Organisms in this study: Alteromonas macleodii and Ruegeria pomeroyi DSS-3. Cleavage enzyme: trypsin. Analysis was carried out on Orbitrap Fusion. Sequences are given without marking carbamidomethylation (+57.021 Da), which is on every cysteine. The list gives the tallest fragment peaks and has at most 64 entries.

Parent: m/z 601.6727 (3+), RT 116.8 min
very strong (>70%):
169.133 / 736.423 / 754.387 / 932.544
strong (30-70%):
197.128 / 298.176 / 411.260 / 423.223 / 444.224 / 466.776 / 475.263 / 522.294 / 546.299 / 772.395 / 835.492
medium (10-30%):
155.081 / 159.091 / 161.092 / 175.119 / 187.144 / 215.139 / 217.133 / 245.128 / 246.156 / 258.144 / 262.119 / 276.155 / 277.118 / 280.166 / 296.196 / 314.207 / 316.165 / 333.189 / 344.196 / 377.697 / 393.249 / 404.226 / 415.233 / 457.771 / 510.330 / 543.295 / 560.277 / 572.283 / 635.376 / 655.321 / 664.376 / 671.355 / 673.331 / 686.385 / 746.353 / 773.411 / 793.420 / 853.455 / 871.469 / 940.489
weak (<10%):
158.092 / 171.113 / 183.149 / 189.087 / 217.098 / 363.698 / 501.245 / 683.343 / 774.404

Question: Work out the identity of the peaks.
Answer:
169.133	a2
187.144	int. TL-CO
197.128	b2
215.139	int. TL
217.133	int. PF-CO
245.128	int. PF
258.144	y2-H2O
276.155	y2
277.118	int. FE
280.166	int. TVP-H2O
296.196	int. VPV
298.176	int. TVP
314.207	int. VTL
316.165	int. PFA
344.196	b3
411.260	int. PVTL
415.233	b4
423.223	y3
444.224	int. PFAQ
457.771	y8-H2O^2
466.776	y8^2
501.245	int. PFAQG
510.330	int. PVTLV
522.294	y4
543.295	b5
572.283	int. PFAQGA
635.376	y5
671.355	b7
686.385	y13-NH3^2
736.423	y6
754.387	b8-H2O
772.395	b8
835.492	y7
853.455	b9-H2O
871.469	b9
932.544	y8

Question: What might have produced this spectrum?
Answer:
1) VPFAQGATVPVTLVFEK: 99%